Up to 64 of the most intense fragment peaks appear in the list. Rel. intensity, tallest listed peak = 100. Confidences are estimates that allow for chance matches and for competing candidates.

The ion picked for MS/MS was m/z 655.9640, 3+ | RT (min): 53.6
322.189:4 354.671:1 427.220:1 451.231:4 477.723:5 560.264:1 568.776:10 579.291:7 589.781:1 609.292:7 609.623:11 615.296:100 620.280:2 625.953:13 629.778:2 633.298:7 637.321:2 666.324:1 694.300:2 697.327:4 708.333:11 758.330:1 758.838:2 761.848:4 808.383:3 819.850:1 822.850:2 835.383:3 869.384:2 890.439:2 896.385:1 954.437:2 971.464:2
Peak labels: 354.671 b6^2+, 579.291 b5, 629.778 y11^2+, 694.300 y12^2+, 708.333 b6, 896.385 b16^2+
Peptide candidates:
1. RESLAEEHEGLM(+15.99)GEGQR + a sodium ion in place of a proton (+21.982 Da) (site open) (prob. 30%)
Observed mass: 1964.870 Da

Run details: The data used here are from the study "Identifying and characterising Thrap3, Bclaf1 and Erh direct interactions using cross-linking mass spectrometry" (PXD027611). The sample under study is from Mus musculus. Protease: trypsin. Instrument = Orbitrap Fusion Lumos; fragmentation = CID.